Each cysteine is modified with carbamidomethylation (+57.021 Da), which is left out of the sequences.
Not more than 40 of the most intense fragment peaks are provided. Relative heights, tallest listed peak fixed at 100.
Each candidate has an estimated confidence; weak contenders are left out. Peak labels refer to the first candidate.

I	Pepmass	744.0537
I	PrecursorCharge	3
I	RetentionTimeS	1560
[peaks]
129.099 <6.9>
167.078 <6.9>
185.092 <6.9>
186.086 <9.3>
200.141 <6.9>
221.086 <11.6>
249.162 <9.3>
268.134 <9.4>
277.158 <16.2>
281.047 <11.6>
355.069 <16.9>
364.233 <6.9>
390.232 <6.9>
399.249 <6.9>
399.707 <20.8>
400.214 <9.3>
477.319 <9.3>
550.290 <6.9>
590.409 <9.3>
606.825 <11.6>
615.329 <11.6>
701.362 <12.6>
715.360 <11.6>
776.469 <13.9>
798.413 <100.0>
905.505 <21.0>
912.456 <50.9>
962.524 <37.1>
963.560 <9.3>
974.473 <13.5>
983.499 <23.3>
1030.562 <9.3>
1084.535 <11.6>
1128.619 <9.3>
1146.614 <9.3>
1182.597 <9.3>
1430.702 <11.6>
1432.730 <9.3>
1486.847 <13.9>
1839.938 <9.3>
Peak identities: 701.362 -> y5+, 798.413 -> y6+ +P, 399.707 -> y6++, 912.456 -> y7+ +N, 983.499 -> y8+ +A, 1084.535 -> y9+ +T, 364.233 -> b3+ +ILH, 477.319 -> b4+ +L, 590.409 -> b5+ +L, 776.469 -> b7+ +GE, 905.505 -> b8+ +E, 962.524 -> b9+ +G, 1146.614 -> b11+ +PS, 1432.730 -> b14+ +TAN, 1128.619 -> b11-H2O+, 615.329 -> b12-H2O++, 185.092 -> int(PS), 186.086 -> int(AN)
Proposed sequence: ILHLLGEEGPSTANPSYYIR
Confidence: 99%
Runners-up: none in contention
Mods: none
Precursor mass error: -1.7 ppm
Bond coverage: 11 of 19
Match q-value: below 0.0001
Neutral mass: 2229.139 Da
Order not fixed by the main ion series: I1-H3, G6-E7, P10-S11, S16-R20

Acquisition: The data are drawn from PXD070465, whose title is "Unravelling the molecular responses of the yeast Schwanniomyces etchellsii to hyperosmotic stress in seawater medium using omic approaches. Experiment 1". Conditions of this sample: organism: Schwanniomyces etchellsii; strain: CECT 11406; material: yeast cells. Proteins were subjected to digestion with trypsin. The spectra were recorded on TripleTOF 6600+.